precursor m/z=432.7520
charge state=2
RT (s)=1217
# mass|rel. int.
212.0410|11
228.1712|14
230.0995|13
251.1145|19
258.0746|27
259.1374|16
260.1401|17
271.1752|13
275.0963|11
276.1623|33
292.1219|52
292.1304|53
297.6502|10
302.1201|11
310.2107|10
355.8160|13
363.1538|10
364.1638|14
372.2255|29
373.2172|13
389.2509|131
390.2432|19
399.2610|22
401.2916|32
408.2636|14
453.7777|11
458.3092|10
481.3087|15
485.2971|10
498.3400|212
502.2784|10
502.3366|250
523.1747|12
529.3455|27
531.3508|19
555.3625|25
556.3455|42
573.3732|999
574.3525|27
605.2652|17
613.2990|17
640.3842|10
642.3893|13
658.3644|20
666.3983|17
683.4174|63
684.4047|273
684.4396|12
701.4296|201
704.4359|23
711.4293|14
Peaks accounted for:
- 276.1623: y2
- 389.2509: y3
- 502.3366: y4
- 573.3732: y5
- 701.4296: y6
- 292.1304: b2
- 259.1374: y2-NH3
- 372.2255: y3-NH3
- 555.3625: y5-H2O
- 556.3455: y5-NH3
- 683.4174: y6-H2O
- 684.4047: y6-NH3
- 399.2610: ALIT internal
Possible identities:
  YQALITR (confident)
PTMs: none; Bond coverage: 5 of 6; Protein match: Small ribosomal subunit protein uS15 (rpsO, P0C0Z5); Residues: 78-84; Protein's organism: Brucella abortus; Measured neutral mass: 863.489 Da; Residues whose order the peaks leave open: T6-R7

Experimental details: The sample derives from Brucella abortus. Sample conditions: material: cell lysate; extract: Strep-tag affinity pull-down of MpcA (MagStrep XT beads). Digestion of the proteins employed trypsin. Instrument for these spectra: timsTOF Pro.